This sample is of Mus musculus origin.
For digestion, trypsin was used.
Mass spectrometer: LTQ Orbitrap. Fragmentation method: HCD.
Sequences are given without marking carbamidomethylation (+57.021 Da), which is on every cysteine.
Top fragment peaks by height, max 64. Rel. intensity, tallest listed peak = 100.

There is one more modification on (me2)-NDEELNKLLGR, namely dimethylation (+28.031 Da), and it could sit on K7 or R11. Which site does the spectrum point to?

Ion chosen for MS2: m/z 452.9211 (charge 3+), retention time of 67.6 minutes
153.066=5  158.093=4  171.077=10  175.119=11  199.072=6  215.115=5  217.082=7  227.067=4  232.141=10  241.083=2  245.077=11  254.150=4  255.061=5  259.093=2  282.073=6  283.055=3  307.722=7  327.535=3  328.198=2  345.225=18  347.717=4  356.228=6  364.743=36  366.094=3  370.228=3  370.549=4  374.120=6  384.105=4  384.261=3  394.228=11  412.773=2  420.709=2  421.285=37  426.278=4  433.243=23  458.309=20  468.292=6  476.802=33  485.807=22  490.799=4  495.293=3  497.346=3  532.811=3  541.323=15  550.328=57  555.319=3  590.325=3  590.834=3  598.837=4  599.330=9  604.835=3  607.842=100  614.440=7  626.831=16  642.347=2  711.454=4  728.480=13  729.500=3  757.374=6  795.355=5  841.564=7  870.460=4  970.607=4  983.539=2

It is on K7, making the peptide (me2)-NDEELNK(me2)LLGR. y1 at 175.119, y3 at 345.225 and y4 at 458.309: consistent with K7, not with R11.

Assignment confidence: 90%
Labelled peaks: 607.842 (y10^2), 550.328 (y9^2), 421.285 (y7^2), 364.743 (y6^2), 476.802 (y8-H2O^2), 485.807 (y8^2), 458.309 (y4), 345.225 (y3), 541.323 (y9-H2O^2), 728.480 (y6), 175.119 (y1), 245.077 (DE internal), 232.141 (y2), 599.330 (y10-NH3^2), 217.082 (DE-CO internal), 307.722 (y5^2), 614.440 (y5), 841.564 (y7), 374.120 (DEE internal), 356.228 (y6-NH3^2), 215.115 (y2-NH3), 598.837 (y10-H2O^2), 158.093 (y1-NH3), 711.454 (y6-NH3), 970.607 (y8), 227.067 (DE-H2O internal), 384.261 (LNK(me2) internal), 497.346 (LNK(me2)L internal), 259.093 (EE internal), 412.773 (y7-NH3^2), 241.083 (b2-NH3), 328.198 (y3-NH3)